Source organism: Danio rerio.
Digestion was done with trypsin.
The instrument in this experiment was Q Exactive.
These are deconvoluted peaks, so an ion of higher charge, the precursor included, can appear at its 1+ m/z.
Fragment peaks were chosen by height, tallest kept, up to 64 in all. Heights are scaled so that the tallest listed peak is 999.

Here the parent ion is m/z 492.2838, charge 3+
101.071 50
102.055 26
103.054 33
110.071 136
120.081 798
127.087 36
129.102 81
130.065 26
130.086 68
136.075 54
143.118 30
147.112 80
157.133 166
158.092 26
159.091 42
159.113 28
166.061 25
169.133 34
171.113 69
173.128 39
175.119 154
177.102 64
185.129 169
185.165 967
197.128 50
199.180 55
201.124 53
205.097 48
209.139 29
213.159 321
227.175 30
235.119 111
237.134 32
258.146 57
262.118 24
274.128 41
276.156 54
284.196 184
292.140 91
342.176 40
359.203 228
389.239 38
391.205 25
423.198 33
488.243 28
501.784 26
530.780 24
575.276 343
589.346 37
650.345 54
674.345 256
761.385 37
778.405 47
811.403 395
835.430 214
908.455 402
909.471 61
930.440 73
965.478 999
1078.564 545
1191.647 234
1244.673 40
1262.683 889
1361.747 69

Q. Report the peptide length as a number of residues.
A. 14 amino acid residues.

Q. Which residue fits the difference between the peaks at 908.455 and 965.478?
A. A gap of 57.023 fits glycine (G), residue mass 57.021.

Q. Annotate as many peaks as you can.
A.
102.055 imm. E
110.071 imm. H
143.118 int. VA-28
157.133 int. AL-28
158.092 y1-17
171.113 int. VA
175.119 y1
185.129 int. AL
185.165 a2
199.180 int. LI-28
209.139 int. HV-28
213.159 b2
227.175 int. LI
235.119 int. PH
237.134 int. HV
284.196 b3
292.140 int. GPH
342.176 y3-17
359.203 y3
391.205 int. GPHV
488.243 y4
530.780 y10-18^2
575.276 y5
674.345 y6
811.403 y7
908.455 y8
965.478 y9
1078.564 y10
1191.647 y11
1244.673 y12-18
1262.683 y12
1361.747 y13

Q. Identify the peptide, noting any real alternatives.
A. LVALIGPHVSEPSR
Reliability: 99%

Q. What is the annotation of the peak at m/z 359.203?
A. Identity of m/z 359.203: y3 - the last 3 residues (PSR), charge 1+.

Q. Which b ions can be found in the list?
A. b2 and b3.

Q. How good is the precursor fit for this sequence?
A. Calculation gives m/z 492.2841, hence an error of -0.5 ppm.

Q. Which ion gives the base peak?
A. The ion observed at m/z 965.478 is y9. It represents the last 9 residues (GPHVSEPSR), charge 1+.